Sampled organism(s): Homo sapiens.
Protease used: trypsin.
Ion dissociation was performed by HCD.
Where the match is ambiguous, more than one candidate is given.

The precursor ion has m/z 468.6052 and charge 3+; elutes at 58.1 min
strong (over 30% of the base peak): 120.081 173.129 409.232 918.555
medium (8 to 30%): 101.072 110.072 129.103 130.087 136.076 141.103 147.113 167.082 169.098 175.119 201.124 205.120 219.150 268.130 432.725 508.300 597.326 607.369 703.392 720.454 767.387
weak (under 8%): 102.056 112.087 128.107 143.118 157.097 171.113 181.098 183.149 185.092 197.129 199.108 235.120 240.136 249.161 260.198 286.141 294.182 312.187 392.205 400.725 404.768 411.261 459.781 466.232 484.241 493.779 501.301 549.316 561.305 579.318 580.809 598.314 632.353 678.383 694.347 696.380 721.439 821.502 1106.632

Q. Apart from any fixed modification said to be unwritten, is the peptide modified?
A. None to report.

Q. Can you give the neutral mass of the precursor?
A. A neutral mass of 1402.794 Da follows from (m/z − 1.00728) × 3.

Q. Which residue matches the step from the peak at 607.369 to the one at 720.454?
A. The match is leucine or isoleucine (L/I): gap 113.085, residue mass 113.084.

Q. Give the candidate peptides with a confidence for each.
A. TVPSTPTLVVPHR
Posterior probability: 99%

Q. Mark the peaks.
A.
110.072	imm(H)
112.087	imm(R-NH3)
157.097	internal-PS-CO
167.082	internal-PS-H2O
171.113	internal-TP-CO
173.129	a2
175.119	y1
181.098	internal-TP-H2O
185.092	internal-PS
197.129	internal-VP
199.108	internal-TP
201.124	b2
205.120	y3^2+
235.120	internal-PH
268.130	internal-PST-H2O
286.141	internal-PST
392.205	y3-NH3
409.232	y3
411.261	internal-PTLV
459.781	y8^2+
484.241	internal-PSTPT
501.301	y9-H2O^2+
508.300	y4
597.326	internal-PSTPTL
607.369	y5
720.454	y6
821.502	y7
918.555	y8
1106.632	y10

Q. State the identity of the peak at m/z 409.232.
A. The peak at m/z 409.232 is assigned to y3, which represents the last 3 residues (PHR), charge 1+.

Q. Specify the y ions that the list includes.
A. y1, y3, y4, y5, y6, y7, y8 and y10.

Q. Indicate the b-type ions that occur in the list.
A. b2.